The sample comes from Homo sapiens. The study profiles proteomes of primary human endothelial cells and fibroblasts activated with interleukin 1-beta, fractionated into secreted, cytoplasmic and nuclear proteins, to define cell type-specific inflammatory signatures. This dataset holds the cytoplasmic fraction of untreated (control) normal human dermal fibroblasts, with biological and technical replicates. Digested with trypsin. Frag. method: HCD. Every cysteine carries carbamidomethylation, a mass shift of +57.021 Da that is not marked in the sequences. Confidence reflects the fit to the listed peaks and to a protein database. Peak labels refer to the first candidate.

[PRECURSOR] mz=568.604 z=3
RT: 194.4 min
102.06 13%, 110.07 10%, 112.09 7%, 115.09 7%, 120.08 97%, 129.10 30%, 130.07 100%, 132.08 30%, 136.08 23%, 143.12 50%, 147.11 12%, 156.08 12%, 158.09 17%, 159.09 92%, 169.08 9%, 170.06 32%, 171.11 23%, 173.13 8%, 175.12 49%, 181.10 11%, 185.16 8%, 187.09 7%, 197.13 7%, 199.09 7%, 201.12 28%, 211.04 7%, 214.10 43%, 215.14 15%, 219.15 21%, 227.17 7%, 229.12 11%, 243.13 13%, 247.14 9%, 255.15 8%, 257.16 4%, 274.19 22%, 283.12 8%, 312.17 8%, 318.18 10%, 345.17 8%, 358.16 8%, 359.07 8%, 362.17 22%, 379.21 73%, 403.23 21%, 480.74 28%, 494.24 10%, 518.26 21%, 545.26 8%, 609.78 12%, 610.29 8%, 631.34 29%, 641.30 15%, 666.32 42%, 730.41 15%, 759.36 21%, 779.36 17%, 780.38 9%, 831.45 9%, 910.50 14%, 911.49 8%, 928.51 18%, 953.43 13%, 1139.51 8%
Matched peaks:
- immonium E, 102.06
- immonium R-17, 112.09
- immonium F, 120.08
- immonium Y, 136.08
- y1-17, 158.09
- immonium W, 159.09
- y1, 175.12
- a2, 345.17
- y3, 379.21
- y7(2+), 480.74
- y4, 494.24
- y8(2+), 545.26
- y9(2+), 609.78
- y5, 641.30
- y10(2+), 666.32
- y11(2+), 759.36
- y6-17, 780.38
Peptide: WWLEEYRFDGFR [99%]
PTMs: none | Elemental formula: C83H106N20O20 | Theoretical neutral mass: 1702.7892 Da | Explained intensity: 40% | Source protein: 1,4-alpha-glucan-branching enzyme (GBE1, Q04446) | Neutral mass: 1702.790 Da